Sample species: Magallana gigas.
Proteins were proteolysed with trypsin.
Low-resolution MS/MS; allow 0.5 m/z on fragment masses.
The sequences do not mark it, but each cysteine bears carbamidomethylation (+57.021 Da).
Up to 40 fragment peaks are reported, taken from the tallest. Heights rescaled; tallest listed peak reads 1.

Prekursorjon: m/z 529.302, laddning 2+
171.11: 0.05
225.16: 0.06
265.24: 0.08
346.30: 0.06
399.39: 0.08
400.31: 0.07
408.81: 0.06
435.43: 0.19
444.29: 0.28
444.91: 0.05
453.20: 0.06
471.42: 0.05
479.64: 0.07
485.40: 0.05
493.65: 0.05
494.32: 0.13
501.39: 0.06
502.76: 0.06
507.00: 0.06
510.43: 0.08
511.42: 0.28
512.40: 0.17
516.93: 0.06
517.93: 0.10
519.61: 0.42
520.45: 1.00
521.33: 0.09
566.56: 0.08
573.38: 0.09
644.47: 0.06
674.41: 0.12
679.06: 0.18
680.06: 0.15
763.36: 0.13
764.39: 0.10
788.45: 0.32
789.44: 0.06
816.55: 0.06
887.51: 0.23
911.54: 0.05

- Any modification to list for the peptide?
  No, nothing to report.

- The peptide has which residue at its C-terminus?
  K, that is, lysine.

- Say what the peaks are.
  346.30 y3 | 573.38 y5 | 674.41 y6 | 788.45 y7 | 887.51 y8 | 444.29 y8(2+) | 171.11 b2 | 485.40 b5 | 911.54 b9 | 435.43 y8-H2O(2+) | 520.45 precursor-H2O(2+) | 789.44 y7 13C

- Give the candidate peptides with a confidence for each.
  VAVNTNLAQK
P(correct): 0.99

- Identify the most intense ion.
  The m/z 520.45 peak is precursor-H2O(2+), meaning the whole peptide after loss of water.

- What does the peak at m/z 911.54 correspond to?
  The ion b9 gives the peak at m/z 911.54; it corresponds to the first 9 residues (VAVNTNLAQ), charge 1+.

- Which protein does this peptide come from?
  small monomeric GTPase (A0A8W8LEL2), residues 157 to 166 (other genes whose proteins hold it: 1).

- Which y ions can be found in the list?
  y3, y5, y6, y7 and y8.